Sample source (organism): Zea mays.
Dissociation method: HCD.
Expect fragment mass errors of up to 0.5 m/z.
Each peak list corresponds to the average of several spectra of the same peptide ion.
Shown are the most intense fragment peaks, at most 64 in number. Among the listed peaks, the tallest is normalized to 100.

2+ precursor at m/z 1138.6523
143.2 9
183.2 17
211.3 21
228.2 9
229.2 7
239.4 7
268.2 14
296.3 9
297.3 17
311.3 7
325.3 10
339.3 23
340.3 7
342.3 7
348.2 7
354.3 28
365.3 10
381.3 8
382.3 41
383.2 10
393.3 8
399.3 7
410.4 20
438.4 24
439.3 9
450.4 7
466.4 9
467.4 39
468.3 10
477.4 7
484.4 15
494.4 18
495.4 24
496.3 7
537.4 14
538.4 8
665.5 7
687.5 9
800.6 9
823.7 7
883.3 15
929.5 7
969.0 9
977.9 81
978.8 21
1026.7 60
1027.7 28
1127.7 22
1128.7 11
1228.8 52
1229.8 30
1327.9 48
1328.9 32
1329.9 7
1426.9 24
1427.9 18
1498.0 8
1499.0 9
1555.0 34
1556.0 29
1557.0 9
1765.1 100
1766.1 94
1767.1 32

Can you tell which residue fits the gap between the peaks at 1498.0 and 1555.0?
The difference is 57.0, which corresponds to glycine (G), residue mass 57.0.

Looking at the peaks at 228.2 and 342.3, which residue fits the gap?
The match is asparagine (N): gap 114.1, residue mass 114.0.

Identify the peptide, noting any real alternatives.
{"GIGNGIPIGAVVTTPEIAQVLTR": 0.99}

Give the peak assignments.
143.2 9 a2
183.2 17 none
211.3 21 none
228.2 9 b3
229.2 7 none
239.4 7 none
268.2 14 none
296.3 9 none
297.3 17 none
311.3 7 none
325.3 10 b4-NH3
339.3 23 none
340.3 7 none
342.3 7 b4
348.2 7 none
354.3 28 none
365.3 10 none
381.3 8 b5-H2O
382.3 41 b5-NH3
383.2 10 b5-NH3 13C
393.3 8 none
399.3 7 b5
410.4 20 none
438.4 24 none
439.3 9 none
450.4 7 none
466.4 9 none
467.4 39 none
468.3 10 none
477.4 7 none
484.4 15 a6
494.4 18 b6-H2O
495.4 24 b6-NH3
496.3 7 b6-NH3 13C
537.4 14 none
538.4 8 none
665.5 7 none
687.5 9 y6
800.6 9 y7
823.7 7 none
883.3 15 y17^2+
929.5 7 y8
969.0 9 none
977.9 81 none
978.8 21 none
1026.7 60 y9
1027.7 28 y9 13C
1127.7 22 y10
1128.7 11 y10 13C
1228.8 52 y11
1229.8 30 y11 13C
1327.9 48 y12
1328.9 32 y12 13C
1329.9 7 none
1426.9 24 y13
1427.9 18 y13 13C
1498.0 8 y14
1499.0 9 y14 13C
1555.0 34 y15
1556.0 29 y15 13C
1557.0 9 none
1765.1 100 y17
1766.1 94 y17 13C
1767.1 32 none

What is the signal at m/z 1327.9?
The peak at m/z 1327.9 belongs to y12, i.e. the last 12 residues (VTTPEIAQVLTR), charge 1+.

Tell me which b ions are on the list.
b3, b4 and b5.